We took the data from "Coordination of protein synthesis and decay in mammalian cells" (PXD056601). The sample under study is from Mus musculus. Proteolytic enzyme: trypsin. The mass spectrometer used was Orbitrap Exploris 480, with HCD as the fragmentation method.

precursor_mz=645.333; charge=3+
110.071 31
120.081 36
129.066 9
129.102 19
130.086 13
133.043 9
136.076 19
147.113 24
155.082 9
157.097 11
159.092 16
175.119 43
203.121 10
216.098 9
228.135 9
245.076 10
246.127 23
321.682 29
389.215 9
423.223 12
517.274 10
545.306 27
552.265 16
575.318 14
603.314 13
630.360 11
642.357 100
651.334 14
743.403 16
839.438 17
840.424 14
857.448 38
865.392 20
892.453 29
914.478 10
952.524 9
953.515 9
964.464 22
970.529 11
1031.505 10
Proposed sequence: EPSPPIDEVINTPGVVDR, fairly high
PTMs: none
Share of listed intensity explained: 63%
Bond coverage: 8 of 17
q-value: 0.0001
Source protein: Importin subunit alpha-7 (Kpna6, O35345)
Protein's organism: Mus musculus
Order taken from the database: E1-E8, G14-V15, V16-D17
Peaks accounted for: 129.102 [GV-CO internal], 155.082 [PG internal], 157.097 [GV internal], 175.119 [y1], 216.098 [NT internal], 228.135 [IN internal], 245.076 [DE internal], 321.682 [y6++], 389.215 [y3], 423.223 [PPID internal], 545.306 [y5], 552.265 [PPIDE internal], 603.314 [b6-H2O], 642.357 [y6], 651.334 [PPIDEV internal], 743.403 [y7], 839.438 [y8-H2O], 840.424 [y8-NH3], 857.448 [y8], 865.392 [b8], 952.524 [y9-H2O], 964.464 [b9], 970.529 [y9]